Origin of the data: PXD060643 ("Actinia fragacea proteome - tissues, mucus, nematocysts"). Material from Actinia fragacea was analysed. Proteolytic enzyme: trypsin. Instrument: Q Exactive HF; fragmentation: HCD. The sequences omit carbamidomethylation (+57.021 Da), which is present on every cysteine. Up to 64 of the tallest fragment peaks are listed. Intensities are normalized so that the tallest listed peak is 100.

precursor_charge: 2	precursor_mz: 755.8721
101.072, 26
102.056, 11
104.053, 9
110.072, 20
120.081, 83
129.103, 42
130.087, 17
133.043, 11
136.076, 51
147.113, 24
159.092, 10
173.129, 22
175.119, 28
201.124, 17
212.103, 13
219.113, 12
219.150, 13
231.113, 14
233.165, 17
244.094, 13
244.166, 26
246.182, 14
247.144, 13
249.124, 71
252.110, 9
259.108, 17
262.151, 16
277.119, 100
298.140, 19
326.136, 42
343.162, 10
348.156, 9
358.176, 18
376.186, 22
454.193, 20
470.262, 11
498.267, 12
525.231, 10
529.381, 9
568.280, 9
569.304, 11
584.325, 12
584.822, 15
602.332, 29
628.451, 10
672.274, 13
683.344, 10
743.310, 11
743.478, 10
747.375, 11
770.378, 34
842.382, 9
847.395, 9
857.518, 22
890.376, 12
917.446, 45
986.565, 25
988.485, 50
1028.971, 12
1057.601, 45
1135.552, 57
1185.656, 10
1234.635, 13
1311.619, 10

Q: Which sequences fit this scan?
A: EFVFAFSNAHDVK (high, 99%)

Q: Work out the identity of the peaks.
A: [(147.11, "y1+"), (246.18, "y2+"), (498.27, "y4+"), (569.30, "y5+"), (683.34, "y6+"), (770.38, "y7+"), (917.45, "y8+"), (988.49, "y9+"), (1135.55, "y10+"), (568.28, "y10++"), (277.12, "b2+"), (376.19, "b3+"), (129.10, "y1-H2O+"), (130.09, "y1-NH3+"), (259.11, "b2-H2O+"), (358.18, "b3-H2O+"), (102.06, "a1+"), (249.12, "a2+"), (219.11, "internal FA"), (219.15, "internal FV-CO"), (247.14, "internal FV"), (110.07, "imm. H"), (120.08, "imm. F")]

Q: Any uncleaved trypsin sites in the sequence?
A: Missed sites: 0.

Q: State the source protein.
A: Uncharacterized protein LOC116290565 (LOC116290565, A0A6P8HLJ6, Actinia tenebrosa), residues 275 to 287.